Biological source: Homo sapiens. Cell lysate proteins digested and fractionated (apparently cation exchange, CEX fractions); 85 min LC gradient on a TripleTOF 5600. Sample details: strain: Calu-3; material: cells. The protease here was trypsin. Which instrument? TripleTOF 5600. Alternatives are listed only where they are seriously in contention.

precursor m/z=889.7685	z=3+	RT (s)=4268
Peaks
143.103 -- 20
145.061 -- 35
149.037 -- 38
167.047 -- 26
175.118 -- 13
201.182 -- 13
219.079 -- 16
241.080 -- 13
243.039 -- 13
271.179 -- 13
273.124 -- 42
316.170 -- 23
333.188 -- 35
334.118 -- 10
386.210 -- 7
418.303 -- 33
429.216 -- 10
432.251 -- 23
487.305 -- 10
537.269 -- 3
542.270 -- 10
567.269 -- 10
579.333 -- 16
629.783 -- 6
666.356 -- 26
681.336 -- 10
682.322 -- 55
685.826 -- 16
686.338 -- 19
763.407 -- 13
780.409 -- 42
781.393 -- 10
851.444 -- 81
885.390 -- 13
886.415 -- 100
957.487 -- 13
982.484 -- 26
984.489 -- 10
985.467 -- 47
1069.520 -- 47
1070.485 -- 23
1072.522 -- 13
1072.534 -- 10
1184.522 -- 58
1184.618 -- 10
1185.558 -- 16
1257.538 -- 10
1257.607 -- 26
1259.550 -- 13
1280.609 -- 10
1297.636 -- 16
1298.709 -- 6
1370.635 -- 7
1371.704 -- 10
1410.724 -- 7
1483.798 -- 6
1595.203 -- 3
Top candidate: (itraq8)-LC(mmts)DFGVSGQLIDSMANSFVGTR
Assignment confidence: very high
Elemental formula: C107[13C]7H183N30[15N]O36S3 | Theoretical neutral mass: 2666.2809 Da | Neutral mass: 2666.284 Da | Stretches of unproven order: C2-D3, F4-G5, G8-Q9, G20-T21
Fragment annotation: 145.06 = SG internal; 175.12 = y1; 316.17 = y3-NH3; 333.19 = y3; 418.30 = b1; 432.25 = y4; 579.33 = y5; 666.36 = y6; 682.32 = b3; 780.41 = y7; 851.44 = y8; 886.42 = b5; 957.49 = a6; 982.48 = y9; 984.49 = y19-H2O²⁺; 985.47 = b6; 1069.52 = y10; 1072.52 = b7; 1184.52 = y11; 1257.61 = b9; 1280.61 = y12-NH3; 1297.64 = y12; 1410.72 = y13; 1483.80 = b11